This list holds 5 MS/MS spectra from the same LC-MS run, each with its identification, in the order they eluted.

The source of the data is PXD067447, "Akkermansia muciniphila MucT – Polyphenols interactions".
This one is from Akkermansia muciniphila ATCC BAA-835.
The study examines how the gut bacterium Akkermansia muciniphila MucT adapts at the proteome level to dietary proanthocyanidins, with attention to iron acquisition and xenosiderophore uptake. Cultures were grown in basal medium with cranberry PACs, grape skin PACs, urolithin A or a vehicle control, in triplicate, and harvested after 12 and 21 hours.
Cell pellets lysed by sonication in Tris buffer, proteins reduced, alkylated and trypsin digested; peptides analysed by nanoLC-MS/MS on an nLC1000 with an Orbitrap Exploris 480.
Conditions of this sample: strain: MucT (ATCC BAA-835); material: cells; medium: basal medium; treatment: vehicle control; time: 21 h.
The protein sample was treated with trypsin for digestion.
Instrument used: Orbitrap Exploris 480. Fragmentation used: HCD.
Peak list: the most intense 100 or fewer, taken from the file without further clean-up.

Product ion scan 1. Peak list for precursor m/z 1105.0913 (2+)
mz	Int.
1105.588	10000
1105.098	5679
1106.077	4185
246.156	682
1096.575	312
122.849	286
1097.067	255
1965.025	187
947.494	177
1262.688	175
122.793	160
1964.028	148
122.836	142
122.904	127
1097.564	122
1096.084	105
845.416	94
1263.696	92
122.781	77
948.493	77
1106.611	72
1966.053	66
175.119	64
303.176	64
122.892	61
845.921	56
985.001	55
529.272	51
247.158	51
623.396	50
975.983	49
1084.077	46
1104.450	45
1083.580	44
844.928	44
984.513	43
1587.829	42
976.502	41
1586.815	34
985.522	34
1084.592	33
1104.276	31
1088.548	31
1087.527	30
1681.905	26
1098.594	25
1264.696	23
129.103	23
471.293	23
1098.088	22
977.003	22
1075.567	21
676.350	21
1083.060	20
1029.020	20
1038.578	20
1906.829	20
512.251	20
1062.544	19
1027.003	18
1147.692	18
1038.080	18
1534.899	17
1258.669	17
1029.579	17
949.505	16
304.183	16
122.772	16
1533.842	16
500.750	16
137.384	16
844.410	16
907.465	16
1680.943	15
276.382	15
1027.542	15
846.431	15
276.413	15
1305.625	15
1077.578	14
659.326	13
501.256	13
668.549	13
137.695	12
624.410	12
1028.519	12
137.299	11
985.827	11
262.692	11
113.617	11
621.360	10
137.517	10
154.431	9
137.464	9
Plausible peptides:
  LKPGARPLAGGEDTAVFPADAR [0.90]
Peak annotations:
mz,ion
175.119,y1+
246.156,y2+
529.272,y5+
676.350,y6+
947.494,y9+
1062.544,y10+
1305.625,y13+
1586.815,y16+
907.465,y18++
984.513,y20++
623.396,b6+
1262.688,b13+
1533.842,b16+
1680.943,b17+
1964.028,b20+
512.251,y5-NH3+
659.326,y6-NH3+
975.983,y20-NH3++
1096.084,precursor-H2O++
1096.575,precursor-NH3++
1105.098,precursor++
247.158,y2+ M+1
948.493,y9+ M+1
1097.067,precursor-NH3++ M+1
1097.564,precursor-NH3++ M+2
1263.696,b13+ M+1
1264.696,b13+ M+2
1587.829,y16+ M+1
1965.025,b20+ M+1

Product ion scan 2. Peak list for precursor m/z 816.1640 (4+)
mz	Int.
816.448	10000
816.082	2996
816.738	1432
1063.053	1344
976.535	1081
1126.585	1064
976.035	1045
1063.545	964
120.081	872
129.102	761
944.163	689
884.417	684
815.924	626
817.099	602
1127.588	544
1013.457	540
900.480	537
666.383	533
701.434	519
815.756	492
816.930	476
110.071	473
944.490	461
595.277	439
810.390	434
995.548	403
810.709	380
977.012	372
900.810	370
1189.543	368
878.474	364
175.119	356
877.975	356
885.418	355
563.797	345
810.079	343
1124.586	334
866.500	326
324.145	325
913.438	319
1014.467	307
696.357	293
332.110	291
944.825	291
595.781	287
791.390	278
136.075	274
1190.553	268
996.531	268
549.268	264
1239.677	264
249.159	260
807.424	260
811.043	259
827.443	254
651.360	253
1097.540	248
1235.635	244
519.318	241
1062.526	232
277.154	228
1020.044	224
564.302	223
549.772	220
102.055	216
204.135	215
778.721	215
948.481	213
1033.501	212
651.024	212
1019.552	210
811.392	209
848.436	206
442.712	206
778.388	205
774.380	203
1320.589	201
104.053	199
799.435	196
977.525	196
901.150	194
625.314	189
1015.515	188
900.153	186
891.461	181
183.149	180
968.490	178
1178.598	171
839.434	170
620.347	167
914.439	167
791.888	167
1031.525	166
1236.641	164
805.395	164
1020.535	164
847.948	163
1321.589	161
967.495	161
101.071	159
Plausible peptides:
  KIYIAADKSNFNESLSNNQEESIFTTLGK [0.90]
Peak annotations:
mz,ion
204.135,y2+
519.318,y5+
666.383,y6+
866.500,y8+
995.548,y9+
1124.586,y10+
847.948,b15++
891.461,b16++
948.481,b17++
129.102,y1-H2O+
977.525,y9-H2O+
839.434,b15-NH3++
101.071,immonium Q
102.055,immonium E
120.081,immonium F
136.075,immonium Y

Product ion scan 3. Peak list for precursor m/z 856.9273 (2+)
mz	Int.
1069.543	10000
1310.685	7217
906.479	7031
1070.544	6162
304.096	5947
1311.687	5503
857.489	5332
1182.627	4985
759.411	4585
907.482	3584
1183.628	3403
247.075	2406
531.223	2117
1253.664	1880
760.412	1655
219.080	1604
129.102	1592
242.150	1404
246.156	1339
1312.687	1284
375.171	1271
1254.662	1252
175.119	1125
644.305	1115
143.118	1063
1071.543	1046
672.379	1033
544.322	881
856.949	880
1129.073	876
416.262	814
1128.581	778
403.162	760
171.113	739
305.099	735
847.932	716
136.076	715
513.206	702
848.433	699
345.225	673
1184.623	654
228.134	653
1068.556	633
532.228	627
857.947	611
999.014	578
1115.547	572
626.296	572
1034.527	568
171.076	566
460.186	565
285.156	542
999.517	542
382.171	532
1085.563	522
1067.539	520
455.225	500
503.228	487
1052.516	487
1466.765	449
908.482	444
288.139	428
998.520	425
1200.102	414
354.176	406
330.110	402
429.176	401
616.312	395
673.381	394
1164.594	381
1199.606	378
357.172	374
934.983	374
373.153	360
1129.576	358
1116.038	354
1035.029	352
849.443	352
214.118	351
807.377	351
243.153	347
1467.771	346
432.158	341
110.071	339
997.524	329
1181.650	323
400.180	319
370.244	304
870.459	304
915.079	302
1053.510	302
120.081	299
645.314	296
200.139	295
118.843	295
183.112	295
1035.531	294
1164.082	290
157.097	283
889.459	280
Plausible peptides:
  DMGVGALYFSQQAVAR [0.99]
Peak annotations:
mz,ion
175.119,y1+
246.156,y2+
345.225,y3+
416.262,y4+
544.322,y5+
672.379,y6+
759.411,y7+
906.479,y8+
1069.543,y9+
1182.627,y10+
1253.664,y11+
1310.685,y12+
1466.765,y14+
247.075,b2+
304.096,b3+
403.162,b4+
460.186,b5+
531.223,b6+
644.305,b7+
807.377,b8+
889.459,y8-NH3+
1052.516,y9-NH3+
626.296,b7-H2O+
219.080,a2+
375.171,a4+
503.228,a6+
616.312,a7+
129.102,GV-CO internal
143.118,AV-CO internal
157.097,GV internal
171.113,AV internal
214.118,GVG internal
228.134,VGA internal
242.150,GAL internal
285.156,GVGA internal
288.139,MGV internal
120.081,immonium F
136.076,immonium Y
243.153,GAL internal M+1
305.099,b3+ M+1
532.228,b6+ M+1
645.314,b7+ M+1
673.381,y6+ M+1
760.412,y7+ M+1
907.482,y8+ M+1
908.482,y8+ M+2
1053.510,y9-NH3+ M+1
1070.544,y9+ M+1
1071.543,y9+ M+2
1183.628,y10+ M+1
1184.623,y10+ M+2
1254.662,y11+ M+1
1311.687,y12+ M+1
1312.687,y12+ M+2
1467.771,y14+ M+1

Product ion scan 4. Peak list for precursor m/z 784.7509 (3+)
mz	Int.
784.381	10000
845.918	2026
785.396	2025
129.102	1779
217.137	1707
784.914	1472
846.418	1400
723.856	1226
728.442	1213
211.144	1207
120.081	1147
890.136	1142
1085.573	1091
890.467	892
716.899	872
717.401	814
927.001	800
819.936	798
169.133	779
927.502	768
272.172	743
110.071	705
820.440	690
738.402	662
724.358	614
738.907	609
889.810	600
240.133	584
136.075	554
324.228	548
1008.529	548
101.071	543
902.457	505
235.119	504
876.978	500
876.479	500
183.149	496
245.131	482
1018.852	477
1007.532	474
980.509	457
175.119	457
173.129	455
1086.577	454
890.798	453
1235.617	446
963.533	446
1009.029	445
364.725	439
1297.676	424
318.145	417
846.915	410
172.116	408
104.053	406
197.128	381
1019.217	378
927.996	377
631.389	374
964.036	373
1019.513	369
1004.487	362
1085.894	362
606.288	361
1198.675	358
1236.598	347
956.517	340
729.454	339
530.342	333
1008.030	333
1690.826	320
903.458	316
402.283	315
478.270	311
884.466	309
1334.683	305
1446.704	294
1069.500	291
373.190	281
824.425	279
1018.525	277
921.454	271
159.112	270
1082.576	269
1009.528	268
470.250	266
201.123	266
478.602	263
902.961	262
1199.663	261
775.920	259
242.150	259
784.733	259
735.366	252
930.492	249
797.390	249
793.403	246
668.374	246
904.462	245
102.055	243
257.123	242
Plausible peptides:
  AAPVPLIPFPSQVDWKTGTCPK [0.90]
Peak annotations:
mz,ion
606.288,y6+
1446.704,y13+
723.856,y13++
797.390,y14++
1690.826,y15+
845.918,y15++
902.457,y16++
1007.532,y18++
240.133,b3+
129.102,y1-H2O+
101.071,immonium Q
120.081,immonium F
724.358,y13++ M+1
846.418,y15++ M+1
846.915,y15++ M+2
902.961,y16++ M+1
903.458,y16++ M+2
1008.030,y18++ M+1
1008.529,y18++ M+2
1009.029,y18++ M+3

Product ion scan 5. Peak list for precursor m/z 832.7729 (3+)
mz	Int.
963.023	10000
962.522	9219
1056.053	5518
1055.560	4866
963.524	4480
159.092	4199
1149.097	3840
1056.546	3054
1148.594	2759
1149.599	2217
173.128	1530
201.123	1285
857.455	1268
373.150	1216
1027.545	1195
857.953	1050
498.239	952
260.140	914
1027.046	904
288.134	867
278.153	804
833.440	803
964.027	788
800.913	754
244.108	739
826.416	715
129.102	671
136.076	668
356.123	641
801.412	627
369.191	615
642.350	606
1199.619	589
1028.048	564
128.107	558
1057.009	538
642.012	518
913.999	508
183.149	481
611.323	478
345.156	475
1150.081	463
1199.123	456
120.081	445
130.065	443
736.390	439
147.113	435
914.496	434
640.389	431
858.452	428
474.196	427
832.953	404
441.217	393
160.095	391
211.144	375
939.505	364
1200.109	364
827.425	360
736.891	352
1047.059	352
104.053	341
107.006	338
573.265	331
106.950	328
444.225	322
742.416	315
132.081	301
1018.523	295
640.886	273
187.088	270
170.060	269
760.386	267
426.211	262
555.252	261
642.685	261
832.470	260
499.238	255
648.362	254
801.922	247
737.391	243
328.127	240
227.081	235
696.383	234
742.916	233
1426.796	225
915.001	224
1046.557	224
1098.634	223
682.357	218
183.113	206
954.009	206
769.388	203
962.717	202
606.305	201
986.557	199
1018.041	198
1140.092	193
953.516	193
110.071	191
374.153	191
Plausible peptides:
  VTWGEPIIEAARAYLGSALGYMK [0.99]
Peak annotations:
mz,ion
147.113,y1+
278.153,y2+
441.217,y3+
498.239,y4+
611.323,y5+
682.357,y6+
769.388,y7+
826.416,y8+
939.505,y9+
736.390,y14++
800.913,y15++
857.455,y16++
913.999,y17++
962.522,y18++
1027.046,y19++
1055.560,y20++
1148.594,y21++
1199.123,y22++
201.123,b2+
444.225,b4+
573.265,b5+
129.102,y1-H2O+
953.516,y18-H2O++
1018.041,y19-H2O++
1018.523,y19-NH3++
1046.557,y20-H2O++
183.113,b2-H2O+
369.191,b3-H2O+
426.211,b4-H2O+
555.252,b5-H2O+
173.128,a2+
183.149,PI-CO internal
211.144,PI internal
244.108,WG internal
260.140,TW-CO internal
288.134,TW internal
345.156,TWG internal
373.150,WGE internal
474.196,TWGE internal
104.053,immonium M
136.076,immonium Y
159.092,immonium W
160.095,immonium W M+1
374.153,WGE internal M+1
499.238,y4+ M+1
736.891,y14++ M+1
737.391,y14++ M+2
801.412,y15++ M+1
827.425,y8+ M+1
857.953,y16++ M+1
858.452,y16++ M+2
914.496,y17++ M+1
915.001,y17++ M+2
963.023,y18++ M+1
963.524,y18++ M+2
964.027,y18++ M+3
1027.545,y19++ M+1
1028.048,y19++ M+2
1047.059,y20-H2O++ M+1
1056.053,y20++ M+1
1056.546,y20++ M+2
1149.097,y21++ M+1
1149.599,y21++ M+2
1199.619,y22++ M+1